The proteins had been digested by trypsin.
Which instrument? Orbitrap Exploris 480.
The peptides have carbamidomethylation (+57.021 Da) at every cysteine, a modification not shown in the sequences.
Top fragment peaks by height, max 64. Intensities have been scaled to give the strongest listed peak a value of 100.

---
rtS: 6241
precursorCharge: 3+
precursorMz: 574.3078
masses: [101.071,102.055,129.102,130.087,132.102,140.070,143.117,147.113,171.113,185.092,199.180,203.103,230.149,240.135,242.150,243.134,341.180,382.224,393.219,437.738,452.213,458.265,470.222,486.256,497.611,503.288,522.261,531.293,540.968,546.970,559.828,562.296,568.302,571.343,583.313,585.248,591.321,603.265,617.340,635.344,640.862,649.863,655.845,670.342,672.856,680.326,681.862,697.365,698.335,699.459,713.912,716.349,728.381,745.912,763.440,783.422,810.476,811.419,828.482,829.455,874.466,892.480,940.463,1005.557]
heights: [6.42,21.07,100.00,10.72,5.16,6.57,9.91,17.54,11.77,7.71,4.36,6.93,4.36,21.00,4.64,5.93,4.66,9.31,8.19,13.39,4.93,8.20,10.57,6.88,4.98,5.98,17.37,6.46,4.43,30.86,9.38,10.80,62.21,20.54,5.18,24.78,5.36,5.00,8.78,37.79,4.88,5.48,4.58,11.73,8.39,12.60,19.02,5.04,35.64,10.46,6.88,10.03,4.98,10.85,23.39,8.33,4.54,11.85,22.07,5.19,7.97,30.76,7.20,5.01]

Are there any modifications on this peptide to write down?
Yes - oxidation on M12.

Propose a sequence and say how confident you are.
ETKEDLIEKLEM[Oxidation]VK (99%)

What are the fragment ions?
102.055 (a1), 129.102 (y1-H2O), 130.087 (y1-NH3), 147.113 (y1), 203.103 (a2), 230.149 (TK internal), 243.134 (IE internal), 341.180 (b3-H2O), 382.224 (y6++), 393.219 (y3), 437.738 (y7-H2O++), 458.265 (y4-CH4SO), 470.222 (b4-H2O), 486.256 (KEDL internal), 497.611 (y12+++), 503.288 (y8++), 522.261 (y4), 531.293 (y13+++), 559.828 (y9++), 568.302 (p-H2O+++), 571.343 (y5-CH4SO), 585.248 (b5-H2O), 591.321 (b10-H2O++), 603.265 (b5), 617.340 (y10++), 635.344 (y5), 649.863 (y11-CH4SO++), 655.845 (b11-H2O++), 672.856 (y11-H2O++), 681.862 (y11++), 698.335 (b6-H2O), 713.912 (y12-CH4SO++), 716.349 (b6), 745.912 (y12++), 763.440 (y6), 811.419 (b7-H2O), 828.482 (y7-CH4SO), 874.466 (y7-H2O), 892.480 (y7), 940.463 (b8-H2O), 1005.557 (y8)